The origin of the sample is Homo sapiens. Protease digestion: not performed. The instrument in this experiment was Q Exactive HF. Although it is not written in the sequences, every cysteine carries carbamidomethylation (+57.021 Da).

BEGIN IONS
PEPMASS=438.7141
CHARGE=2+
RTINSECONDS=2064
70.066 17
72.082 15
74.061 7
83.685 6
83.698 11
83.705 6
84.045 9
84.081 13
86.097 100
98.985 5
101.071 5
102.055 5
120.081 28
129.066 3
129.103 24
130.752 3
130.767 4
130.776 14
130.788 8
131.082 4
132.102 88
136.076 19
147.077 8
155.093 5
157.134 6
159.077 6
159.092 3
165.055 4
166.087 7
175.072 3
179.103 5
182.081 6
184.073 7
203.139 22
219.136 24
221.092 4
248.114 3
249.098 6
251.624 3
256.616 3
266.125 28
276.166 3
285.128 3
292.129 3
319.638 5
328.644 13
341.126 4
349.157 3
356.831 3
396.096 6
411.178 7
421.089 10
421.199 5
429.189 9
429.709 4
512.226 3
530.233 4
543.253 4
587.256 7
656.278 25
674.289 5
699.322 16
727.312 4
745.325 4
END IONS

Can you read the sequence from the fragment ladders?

Neutral mass 875.414 Da (precursor m/z 438.7141, 2+).

For the b series, read from the N-terminus and start from a proton (1.007):
b2 266.125: +265.118 = a gap, perhaps H + Q
b3 429.189: +163.064 = Y
b4 530.233: +101.044 = T
b5 587.256: +57.023 = G
b6 674.289: +87.033 = S
b7 745.325: +71.036 = A
Step from the final b ion to the whole peptide (MH+ - H2O): 113.09 = L/I

That gives [265.118]YTGSAL; these steps do not settle the rest. Read L as L or I.

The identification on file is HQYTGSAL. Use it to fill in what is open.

Gap 265.118 -> HQ (265.117)
Whole peptide: calculated 875.414 Da, measured 875.414.

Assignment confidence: 99%
Labelled peaks: {"86.097": "imm(L/I)", "132.102": "y_1", "266.125": "b_2", "656.278": "b_6-H2O", "203.139": "y_2", "136.076": "imm(Y)", "328.644": "b_6-H2O(2+)", "84.045": "imm(Q-NH3)", "429.189": "b_3", "74.061": "imm(T)", "587.256": "b_5", "411.178": "b_3-H2O", "249.098": "b_2-NH3", "159.077": "internal TG", "674.289": "b_6", "101.071": "imm(Q)", "745.325": "b_7", "727.312": "b_7-H2O", "131.082": "internal TG-CO", "429.709": "precursor-H2O(2+)", "530.233": "b_4", "285.128": "b_5-H2O(2+)", "248.114": "b_2-H2O", "256.616": "b_4-H2O(2+)", "512.226": "b_4-H2O", "292.129": "internal QY"}